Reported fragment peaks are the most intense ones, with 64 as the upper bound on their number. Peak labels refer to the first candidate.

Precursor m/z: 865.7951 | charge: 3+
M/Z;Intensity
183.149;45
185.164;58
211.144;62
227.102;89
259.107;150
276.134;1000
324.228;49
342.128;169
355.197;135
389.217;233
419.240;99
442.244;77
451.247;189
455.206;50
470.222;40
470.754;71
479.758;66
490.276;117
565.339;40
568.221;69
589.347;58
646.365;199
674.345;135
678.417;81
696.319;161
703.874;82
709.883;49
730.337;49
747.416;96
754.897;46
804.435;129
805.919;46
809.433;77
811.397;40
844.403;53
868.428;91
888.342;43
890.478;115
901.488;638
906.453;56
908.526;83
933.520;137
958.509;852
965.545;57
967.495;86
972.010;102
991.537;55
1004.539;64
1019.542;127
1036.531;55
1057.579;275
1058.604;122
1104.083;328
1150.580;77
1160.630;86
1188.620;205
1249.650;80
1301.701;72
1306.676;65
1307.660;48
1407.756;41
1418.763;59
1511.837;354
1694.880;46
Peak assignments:
* 419.240 = y3 +PFR
* 490.276 = y4 +A
* 589.347 = y5 +V
* 646.365 = y6 +G
* 747.416 = y7 +T
* 804.435 = y8 +G
* 901.488 = y9 +P
* 451.247 = y9++
* 958.509 = y10 +G
* 479.758 = y10++
* 1057.579 = y11 +V
* 1188.620 = y12 +M
* 1301.701 = y13 +I
* 1511.837 = y15 +PI
* 933.520 = y18++ +PEK
* 1104.083 = y21++ +PED
* 1160.630 = y22++ +L
* 276.134 = b2 +FQ
* 389.217 = b3 +L
* 730.337 = b6 +PED
* 1407.756 = b12
* 1694.880 = b15 +MVG
* 442.244 = y9-H2O++
* 470.754 = y10-H2O++
* 259.107 = b2-NH3
* 183.149 = int. LP-CO
* 211.144 = int. LP
* 227.102 = int. PE
* 324.228 = int. PII
* 342.128 = int. PED
* 355.197 = int. PEK
* 470.222 = int. DPEK
* 568.221 = int. PEDPE
* 678.417 = int. PEKPII
* 696.319 = int. PEDPEK
Rank 1: FQLPEDPEKPIIMVGPGTGVAPFR
ID confidence: 0.99
Alternative assignments: nothing close
PTMs: none
Bonds covered: 15 of 23
Taxon: Bacillus atrophaeus
Measured neutral mass: 2594.363 Da
Order not fixed by the main ion series: F1-Q2, P4-D6, P7-K9, P10-I11, P22-R24
Likely co-fragmented peptide: VLETPDHVLPLFGLVVGHPANTSGK [z=3] - y7 674.345, y9 868.428, y10 967.495, b9 1004.539, b13 1418.763

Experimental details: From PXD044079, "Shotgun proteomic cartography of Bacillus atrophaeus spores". The sample analysed here came from Bacillus atrophaeus ATCC 9372. Sample conditions: strain: ATCC 9372; material: spores; extract: SDS-PAGE single band, trypsin digest. Enzymatic digestion was performed using trypsin. Acquisition instrument: Q Exactive HF.